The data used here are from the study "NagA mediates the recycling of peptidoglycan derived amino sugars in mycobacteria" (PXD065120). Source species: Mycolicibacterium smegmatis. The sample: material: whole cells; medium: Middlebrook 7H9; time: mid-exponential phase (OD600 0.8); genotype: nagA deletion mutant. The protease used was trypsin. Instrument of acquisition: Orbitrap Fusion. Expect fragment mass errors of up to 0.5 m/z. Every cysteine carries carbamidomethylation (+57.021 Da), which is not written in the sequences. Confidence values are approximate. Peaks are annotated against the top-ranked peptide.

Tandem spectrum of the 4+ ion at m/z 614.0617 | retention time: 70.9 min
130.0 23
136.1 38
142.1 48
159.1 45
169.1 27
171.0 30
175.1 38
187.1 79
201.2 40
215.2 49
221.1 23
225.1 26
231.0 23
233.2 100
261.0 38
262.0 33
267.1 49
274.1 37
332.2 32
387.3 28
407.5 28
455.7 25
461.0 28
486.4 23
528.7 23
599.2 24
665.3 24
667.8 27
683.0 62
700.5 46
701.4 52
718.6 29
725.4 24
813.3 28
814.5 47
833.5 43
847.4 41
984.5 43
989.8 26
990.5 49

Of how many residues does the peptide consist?
20 residues long.

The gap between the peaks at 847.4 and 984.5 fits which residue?
Between the peaks lies a gap of 137.1, matching histidine (H), for which the residue mass is 137.1.

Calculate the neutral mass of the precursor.
Using (m/z − 1.00728) × 4, the mass is 2452.218 Da.

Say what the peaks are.
* 187.1 = a2
* 683.0 = y11++
* 215.2 = b2
* 700.5 = y6
* 159.1 = Imm-W
* 984.5 = y8
* 833.5 = y13++
* 847.4 = y7
* 136.1 = Imm-Y
* 175.1 = y1
* 387.3 = y3
* 989.8 = y16++
* 455.7 = y11+++
* 599.2 = y14+++

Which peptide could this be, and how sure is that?
1. ITPYALEWDDKHHFPTDVLR - 99%

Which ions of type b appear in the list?
b2.

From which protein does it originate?
Acyl-CoA dehydrogenase (fadE9, I7G5S1), residues 25 to 44.

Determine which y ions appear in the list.
y1, y3, y6, y7, y8, y11, y13, y14 and y16.